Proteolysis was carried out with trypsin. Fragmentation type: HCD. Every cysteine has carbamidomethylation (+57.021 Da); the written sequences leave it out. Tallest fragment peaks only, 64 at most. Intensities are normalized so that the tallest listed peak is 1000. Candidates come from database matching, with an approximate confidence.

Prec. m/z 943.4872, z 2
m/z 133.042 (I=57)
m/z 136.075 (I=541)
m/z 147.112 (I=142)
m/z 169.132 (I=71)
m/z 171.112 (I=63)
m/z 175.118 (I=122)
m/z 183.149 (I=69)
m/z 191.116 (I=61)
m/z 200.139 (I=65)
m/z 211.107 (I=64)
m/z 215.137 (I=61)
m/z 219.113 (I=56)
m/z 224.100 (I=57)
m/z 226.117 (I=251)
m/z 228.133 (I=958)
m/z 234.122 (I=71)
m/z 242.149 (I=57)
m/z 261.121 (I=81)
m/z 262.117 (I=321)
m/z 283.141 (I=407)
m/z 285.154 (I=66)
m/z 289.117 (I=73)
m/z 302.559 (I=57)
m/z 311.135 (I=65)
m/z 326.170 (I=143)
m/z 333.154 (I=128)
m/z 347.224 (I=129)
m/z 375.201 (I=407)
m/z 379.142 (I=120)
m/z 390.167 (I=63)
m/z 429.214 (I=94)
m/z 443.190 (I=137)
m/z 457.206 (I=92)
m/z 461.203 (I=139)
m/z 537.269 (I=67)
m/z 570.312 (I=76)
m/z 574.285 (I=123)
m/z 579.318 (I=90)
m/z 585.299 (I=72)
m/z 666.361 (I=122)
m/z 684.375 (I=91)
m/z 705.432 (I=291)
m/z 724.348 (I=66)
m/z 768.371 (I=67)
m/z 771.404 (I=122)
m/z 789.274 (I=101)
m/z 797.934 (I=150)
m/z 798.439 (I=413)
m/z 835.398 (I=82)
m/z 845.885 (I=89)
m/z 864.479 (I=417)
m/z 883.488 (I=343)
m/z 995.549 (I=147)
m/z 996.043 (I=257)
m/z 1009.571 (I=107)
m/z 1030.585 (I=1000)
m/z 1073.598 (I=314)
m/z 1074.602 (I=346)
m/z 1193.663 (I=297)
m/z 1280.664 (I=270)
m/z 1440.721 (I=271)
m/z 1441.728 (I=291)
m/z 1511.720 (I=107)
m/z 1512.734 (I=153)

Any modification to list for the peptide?
No, there is none to report.

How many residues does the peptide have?
Peptide length = 16 residues.

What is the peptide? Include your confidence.
INFACSYPLDMKVSLK - good

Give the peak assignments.
ion	m/z
imm(C(cam))	133.04
imm(Y)	136.08
y1	147.11
a2	200.14
b2-17	211.11
b2	228.13
int PLD	326.17
int NFA	333.15
y3	347.22
b3	375.20
int FAC	379.14
b4-17	429.21
int PLDM	457.21
int PLDMK	585.30
int PLDMKV	684.38
y6	705.43
y9	1030.59
y10	1193.66
y11	1280.66
y12	1440.72
y12 iso1	1441.73